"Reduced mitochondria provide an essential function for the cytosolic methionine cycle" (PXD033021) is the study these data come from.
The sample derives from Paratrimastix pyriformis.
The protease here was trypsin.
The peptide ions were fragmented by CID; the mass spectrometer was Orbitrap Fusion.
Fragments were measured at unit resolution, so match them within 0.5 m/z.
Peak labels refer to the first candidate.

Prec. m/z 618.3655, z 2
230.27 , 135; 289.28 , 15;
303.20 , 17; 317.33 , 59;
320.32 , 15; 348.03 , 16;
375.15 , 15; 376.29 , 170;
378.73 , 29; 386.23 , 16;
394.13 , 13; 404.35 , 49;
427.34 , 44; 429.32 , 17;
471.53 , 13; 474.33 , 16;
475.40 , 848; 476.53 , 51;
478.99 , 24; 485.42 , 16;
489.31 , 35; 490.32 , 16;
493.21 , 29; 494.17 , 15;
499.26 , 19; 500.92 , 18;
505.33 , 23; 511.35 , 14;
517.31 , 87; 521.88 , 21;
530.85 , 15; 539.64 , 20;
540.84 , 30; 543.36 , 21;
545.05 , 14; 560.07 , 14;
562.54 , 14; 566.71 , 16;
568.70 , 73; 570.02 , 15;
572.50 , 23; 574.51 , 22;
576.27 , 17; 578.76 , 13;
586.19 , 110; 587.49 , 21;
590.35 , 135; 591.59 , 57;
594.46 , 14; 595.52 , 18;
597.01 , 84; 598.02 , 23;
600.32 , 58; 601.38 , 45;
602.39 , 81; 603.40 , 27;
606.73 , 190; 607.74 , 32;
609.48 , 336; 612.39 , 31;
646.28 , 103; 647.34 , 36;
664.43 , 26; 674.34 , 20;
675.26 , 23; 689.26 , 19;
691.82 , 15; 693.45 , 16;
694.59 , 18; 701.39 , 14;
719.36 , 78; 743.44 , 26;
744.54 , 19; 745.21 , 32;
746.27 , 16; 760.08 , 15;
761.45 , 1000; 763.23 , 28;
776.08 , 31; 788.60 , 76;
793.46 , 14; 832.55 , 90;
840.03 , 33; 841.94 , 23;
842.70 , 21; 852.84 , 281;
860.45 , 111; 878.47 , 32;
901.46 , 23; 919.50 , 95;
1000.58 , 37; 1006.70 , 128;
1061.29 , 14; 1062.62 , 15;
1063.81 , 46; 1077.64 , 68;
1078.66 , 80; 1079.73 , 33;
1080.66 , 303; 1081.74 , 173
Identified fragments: 376.29 y1, 475.40 y2, 590.35 y3, 719.36 y4, 832.55 y5, 919.50 y6, 317.33 b1, 404.35 b2, 517.31 b3, 646.28 b4, 761.45 b5, 860.45 b6, 901.46 y6-H2O, 743.44 b5-H2O, 489.31 a3, 609.48 prec-H2O^2, 476.53 y2 isotope, 647.34 b4 isotope
Interpretation: [+229.1629]-SSLEDVK[+229.1629], probability 99%
PTMs: a TMT 6/10/11-plex tag on the N-terminus and a TMT 6/10/11-plex tag on K7; Explained intensity: 50%; Backbone bonds with an ion: 6 of 6; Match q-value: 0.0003; Species: Paratrimastix pyriformis; Observed mass: 1234.716 Da